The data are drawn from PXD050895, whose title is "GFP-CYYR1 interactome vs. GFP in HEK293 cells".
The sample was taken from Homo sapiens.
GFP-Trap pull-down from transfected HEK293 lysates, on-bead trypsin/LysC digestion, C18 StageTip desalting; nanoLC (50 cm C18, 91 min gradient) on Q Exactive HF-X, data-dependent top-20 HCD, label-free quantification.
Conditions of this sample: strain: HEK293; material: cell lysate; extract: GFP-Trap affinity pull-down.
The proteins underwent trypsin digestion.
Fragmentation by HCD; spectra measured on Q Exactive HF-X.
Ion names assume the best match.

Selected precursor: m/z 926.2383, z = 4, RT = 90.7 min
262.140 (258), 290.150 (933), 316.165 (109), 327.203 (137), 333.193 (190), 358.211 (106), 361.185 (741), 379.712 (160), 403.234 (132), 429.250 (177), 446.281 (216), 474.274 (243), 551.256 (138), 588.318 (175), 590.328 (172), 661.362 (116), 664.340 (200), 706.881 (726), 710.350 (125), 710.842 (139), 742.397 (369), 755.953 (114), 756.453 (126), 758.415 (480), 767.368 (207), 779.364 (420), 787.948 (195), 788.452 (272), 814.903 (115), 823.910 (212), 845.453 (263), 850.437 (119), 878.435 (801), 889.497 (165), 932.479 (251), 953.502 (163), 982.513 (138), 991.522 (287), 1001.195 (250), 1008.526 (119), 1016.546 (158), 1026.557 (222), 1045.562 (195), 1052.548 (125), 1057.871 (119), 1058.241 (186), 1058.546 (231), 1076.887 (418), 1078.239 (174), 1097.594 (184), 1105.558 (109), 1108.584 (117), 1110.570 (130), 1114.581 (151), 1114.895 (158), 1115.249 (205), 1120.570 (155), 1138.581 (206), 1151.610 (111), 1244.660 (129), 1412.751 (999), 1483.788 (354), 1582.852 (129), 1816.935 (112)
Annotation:
  262.140 y(2)+
  788.452 y(7)+
  889.497 y(8)+
  1026.557 y(9)+
  1097.594 y(10)+
  1244.660 y(11)+
  1412.751 y(13)+
  706.881 y(13)++
  1483.788 y(14)+
  742.397 y(14)++
  1582.852 y(15)+
  290.150 b(3)+
  361.185 b(4)+
  474.274 b(5)+
  588.318 b(7)+
  758.415 b(9)+
  845.453 b(10)+
  1120.570 b(13)+
  1076.887 b(33)+++
  1114.581 b(34)+++
  333.193 a(4)+
  316.165 internal-PAF
  403.234 internal-AFAL
Best match: AAFALGGLGSGFASNREELSALVAPAFAHTSQVLVDK (almost certain, 99%)
Elemental formula: C166H261N45O51 | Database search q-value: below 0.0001 | Source protein: Multifunctional protein CAD (CAD, P27708) | Species: Homo sapiens | Order taken from the database: A1-F3, L8-G9, G11-A13, S14-L22, P25-A26, S31-V33, D36-K37